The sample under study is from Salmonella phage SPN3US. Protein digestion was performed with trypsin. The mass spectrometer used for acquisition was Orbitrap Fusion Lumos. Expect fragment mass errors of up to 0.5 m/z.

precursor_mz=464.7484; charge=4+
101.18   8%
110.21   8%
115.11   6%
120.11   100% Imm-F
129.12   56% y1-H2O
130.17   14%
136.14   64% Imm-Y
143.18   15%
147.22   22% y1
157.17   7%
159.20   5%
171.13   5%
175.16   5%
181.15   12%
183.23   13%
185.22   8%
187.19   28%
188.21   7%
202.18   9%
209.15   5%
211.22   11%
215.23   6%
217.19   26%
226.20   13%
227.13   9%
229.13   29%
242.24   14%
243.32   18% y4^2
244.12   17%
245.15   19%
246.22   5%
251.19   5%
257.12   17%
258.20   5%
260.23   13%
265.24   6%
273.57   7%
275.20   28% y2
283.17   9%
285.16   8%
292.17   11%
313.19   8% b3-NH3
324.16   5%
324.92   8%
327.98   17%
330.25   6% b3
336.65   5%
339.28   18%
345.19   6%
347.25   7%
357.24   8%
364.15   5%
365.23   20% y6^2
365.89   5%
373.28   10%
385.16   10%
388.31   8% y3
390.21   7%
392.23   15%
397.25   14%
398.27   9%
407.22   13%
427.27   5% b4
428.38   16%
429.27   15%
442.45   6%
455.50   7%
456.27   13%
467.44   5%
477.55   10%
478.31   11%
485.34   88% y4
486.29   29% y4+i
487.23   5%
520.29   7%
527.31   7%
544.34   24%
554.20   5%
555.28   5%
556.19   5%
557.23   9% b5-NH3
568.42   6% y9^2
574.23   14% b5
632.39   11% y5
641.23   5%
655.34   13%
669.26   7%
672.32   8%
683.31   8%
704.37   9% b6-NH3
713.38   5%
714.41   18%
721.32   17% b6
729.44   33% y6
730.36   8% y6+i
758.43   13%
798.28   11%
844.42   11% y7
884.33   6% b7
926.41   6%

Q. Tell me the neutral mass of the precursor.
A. Take the m/z, subtract 1.00728, multiply what remains by 4, and you get 1854.964 Da.

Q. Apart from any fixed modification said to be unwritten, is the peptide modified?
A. No reportable modification.

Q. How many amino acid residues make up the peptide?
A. Number of residues: 15.

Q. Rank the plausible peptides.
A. SNKPFFYQDPFPLKK, 99%

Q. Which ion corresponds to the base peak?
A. m/z 120.11 corresponds to Imm-F, i.e. the immonium ion of phenylalanine.

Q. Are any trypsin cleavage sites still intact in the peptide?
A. Cleavage did not occur after K14; the total is 1.